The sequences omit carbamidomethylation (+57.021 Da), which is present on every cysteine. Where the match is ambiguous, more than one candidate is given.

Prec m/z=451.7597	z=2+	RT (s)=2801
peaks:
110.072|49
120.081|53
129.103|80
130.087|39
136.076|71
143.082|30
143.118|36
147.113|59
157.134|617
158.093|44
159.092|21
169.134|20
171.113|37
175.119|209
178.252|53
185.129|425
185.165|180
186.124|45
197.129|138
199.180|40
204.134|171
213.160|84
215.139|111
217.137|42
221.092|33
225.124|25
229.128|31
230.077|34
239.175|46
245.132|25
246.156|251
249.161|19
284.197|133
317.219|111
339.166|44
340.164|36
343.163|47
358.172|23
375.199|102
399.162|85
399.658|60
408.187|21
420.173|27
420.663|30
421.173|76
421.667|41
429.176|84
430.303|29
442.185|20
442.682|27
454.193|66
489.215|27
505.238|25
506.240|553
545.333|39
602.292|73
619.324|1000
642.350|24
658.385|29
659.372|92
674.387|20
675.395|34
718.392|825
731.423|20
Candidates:
- ALVLMEAR	99%
Mods: none
Molecular formula: C39H71N11O11S
Error: -0.7 ppm
Matched intensity: 67%
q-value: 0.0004
Order not fixed by the main ion series: A1-L2
Fragment assignments: 157.134 (a2); 158.093 (y1-NH3); 175.119 (y1); 185.129 (b2); 185.165 (internal LV-CO); 213.160 (internal LV); 217.137 (internal LM-CO); 229.128 (y2-NH3); 245.132 (internal LM); 246.156 (y2); 284.197 (b3); 358.172 (y3-NH3); 375.199 (y3); 489.215 (y4-NH3); 506.240 (y4); 602.292 (y5-NH3); 619.324 (y5); 718.392 (y6)
Further peaks fit a co-eluting peptide: ELNDILGK, charge 2, m/z 451.25; its peaks: 147.113 (y1); 204.134 (y2); 317.219 (y3); 430.303 (y4); 545.333 (y5); 659.372 (y6)

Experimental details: Species sampled: Moorella thermoacetica ATCC 39073. Experimental condition: strain: ATCC 39073. The peptides come from proteins digested with trypsin. Mass spectrometer Orbitrap Fusion Lumos, fragmentation HCD.